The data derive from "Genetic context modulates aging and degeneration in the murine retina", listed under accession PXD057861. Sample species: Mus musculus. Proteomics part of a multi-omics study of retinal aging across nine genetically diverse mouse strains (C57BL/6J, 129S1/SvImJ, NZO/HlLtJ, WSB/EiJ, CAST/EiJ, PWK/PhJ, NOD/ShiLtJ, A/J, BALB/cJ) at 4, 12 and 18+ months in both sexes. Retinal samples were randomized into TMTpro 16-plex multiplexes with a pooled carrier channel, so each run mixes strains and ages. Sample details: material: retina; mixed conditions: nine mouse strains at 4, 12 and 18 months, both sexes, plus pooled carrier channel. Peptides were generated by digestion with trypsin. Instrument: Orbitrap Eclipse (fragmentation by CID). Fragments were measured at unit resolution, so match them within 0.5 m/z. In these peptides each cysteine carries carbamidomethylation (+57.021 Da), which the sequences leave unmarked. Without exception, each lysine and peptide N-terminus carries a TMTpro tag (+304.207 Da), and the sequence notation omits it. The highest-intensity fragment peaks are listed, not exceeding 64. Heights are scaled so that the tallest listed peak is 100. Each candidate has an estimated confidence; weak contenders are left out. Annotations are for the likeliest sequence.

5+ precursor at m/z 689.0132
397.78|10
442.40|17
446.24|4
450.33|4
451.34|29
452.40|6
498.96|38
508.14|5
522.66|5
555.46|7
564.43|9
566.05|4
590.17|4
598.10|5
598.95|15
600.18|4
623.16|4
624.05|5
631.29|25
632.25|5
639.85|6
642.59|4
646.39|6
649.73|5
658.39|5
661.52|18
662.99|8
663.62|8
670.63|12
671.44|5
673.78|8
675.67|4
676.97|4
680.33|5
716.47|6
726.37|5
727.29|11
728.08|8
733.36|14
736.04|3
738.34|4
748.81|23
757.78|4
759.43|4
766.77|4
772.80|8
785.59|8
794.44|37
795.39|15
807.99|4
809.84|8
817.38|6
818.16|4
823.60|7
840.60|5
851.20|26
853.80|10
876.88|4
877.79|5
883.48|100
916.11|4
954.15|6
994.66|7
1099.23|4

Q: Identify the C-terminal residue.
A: K (lysine).

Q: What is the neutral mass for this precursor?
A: 3440.030 Da, obtained as 5 × (m/z − 1.00728).

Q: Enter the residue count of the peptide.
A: Residues: 23.

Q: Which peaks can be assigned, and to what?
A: {"b4 2+": 397.78, "y2 2+": 442.40, "y1": 451.34, "y1 isotope": 452.40, "y3 2+": 498.96, "y5 2+": 598.95, "b3": 631.29, "b3 isotope": 632.25, "b10 2+": 673.78, "y16 3+": 785.59, "b4": 794.44, "b4 isotope": 795.39, "y2": 883.48}

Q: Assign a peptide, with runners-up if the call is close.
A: VQVYPPVGAMSVLTQLQESLLKK, firm, 99%